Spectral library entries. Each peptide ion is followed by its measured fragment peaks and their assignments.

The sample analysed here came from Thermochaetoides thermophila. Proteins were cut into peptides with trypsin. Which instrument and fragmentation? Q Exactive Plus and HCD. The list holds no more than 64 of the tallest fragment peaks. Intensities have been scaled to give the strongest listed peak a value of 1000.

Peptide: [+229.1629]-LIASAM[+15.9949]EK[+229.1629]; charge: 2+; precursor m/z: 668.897
[
173.465/11
230.170/97 [intact tag]
248.180/39
315.258/33 [a1]
343.253/83 [b1]
376.275/45 [y1]
428.342/26 [a2]
456.337/61 [b2]
505.316/16 [y2]
527.374/44 [b3]
571.885/11
588.353/23 [y3-CH4SO]
593.880/50
614.406/25 [b4]
636.397/84
636.899/1000 [precursor-CH4SO²⁺]
659.392/20 [y4-CH4SO]
661.388/34
685.444/21 [b5]
746.424/38 [y5-CH4SO]
774.437/13
810.421/16 [y5]
815.482/23
817.461/68 [y6-CH4SO]
881.458/28 [y6]
897.525/14 [b7-CH4SO]
915.537/11
930.545/62 [y7-CH4SO]
994.542/25 [y7]
1043.628/23
1114.664/44
1115.664/108
1178.664/19
1179.661/51
]
Confidence in the match: 99%

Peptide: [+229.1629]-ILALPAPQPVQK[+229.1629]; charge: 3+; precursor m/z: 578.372
[
110.071/13
115.086/121
120.080/16
141.102/15 [int(PA-CO)]
169.097/27 [int(PA)]
169.133/101 [int(PV-CO)]
173.471/14
197.128/54 [int(PV)]
198.123/79 [int(PQ-CO)]
199.144/12
226.118/340 [int(PQ)]
227.138/33
230.169/76 [intact tag]
248.180/16
283.175/15
302.204/12 [y3²⁺]
315.258/29 [a1]
325.186/20 [int(QPV)]
326.207/11
343.253/71 [b1]
350.730/146 [y4²⁺]
366.213/10
369.259/28
376.275/166 [y1]
394.207/24 [int(PAPQ)]
405.753/26
445.767/15
454.773/59 [y6-NH3²⁺]
456.337/104 [b2]
463.285/47 [y6²⁺]
486.324/15 [y2-H2O]
487.306/48 [y2-NH3]
499.379/19 [a3]
503.331/12
504.333/358 [y2]
526.371/12
527.374/391 [b3]
603.401/130 [y3]
612.463/40 [a4]
639.456/31
640.458/839 [b4]
645.412/16
683.427/14 [y4-NH3]
699.452/37
700.454/1000 [y4]
737.512/70 [b5]
780.554/66 [a6]
807.547/17
808.548/538 [b6]
811.486/72 [y5-NH3]
828.513/26 [y5]
890.530/18
908.539/12 [y6-NH3]
925.566/55 [y6]
1005.662/14 [a8]
1033.660/46 [b8]
]
Confidence in the match: 99%

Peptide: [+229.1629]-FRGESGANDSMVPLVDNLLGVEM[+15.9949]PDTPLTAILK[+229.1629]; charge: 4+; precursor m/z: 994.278
[
136.075/126
159.091/114
173.466/611
175.119/162
183.149/209 [int(PL-CO)]
211.143/164 [int(PL)]
213.086/104 [int(PD)]
230.169/304 [intact tag]
248.180/144
314.133/182 [int(PDT)]
341.144/105
373.254/93
376.275/588 [y1]
425.238/140 [int(PLVD)]
489.359/520 [y2]
539.282/116 [int(PLVDN)]
582.284/220 [b9²⁺]
593.882/100
596.359/105
602.442/371 [y3]
625.801/138 [b10²⁺]
673.479/273 [y4]
691.320/465 [b11²⁺]
699.461/171
711.359/149
717.024/99
732.360/94
740.854/1000 [b12²⁺]
748.851/206
774.528/320 [y5]
779.914/239
806.498/106
836.456/504
845.924/293 [b14²⁺]
853.920/122
870.561/121
872.538/103
887.612/94 [y6]
895.460/187 [b15²⁺]
901.510/153
913.494/140
914.000/209
943.667/145
949.525/118
952.970/243 [b16²⁺]
961.473/134
963.023/193
984.663/671 [y7]
997.538/186
1002.552/141
1006.541/116
1007.046/278
1009.990/452 [b17²⁺]
1018.494/135
1066.533/325 [b18²⁺]
1123.072/137 [b19²⁺]
1149.617/194
1151.591/143 [b20²⁺]
1159.584/135
1163.559/138 [b9]
1278.664/167
1297.790/679 [y10]
1339.663/128
1480.703/231 [b12]
]
Confidence in the match: 99%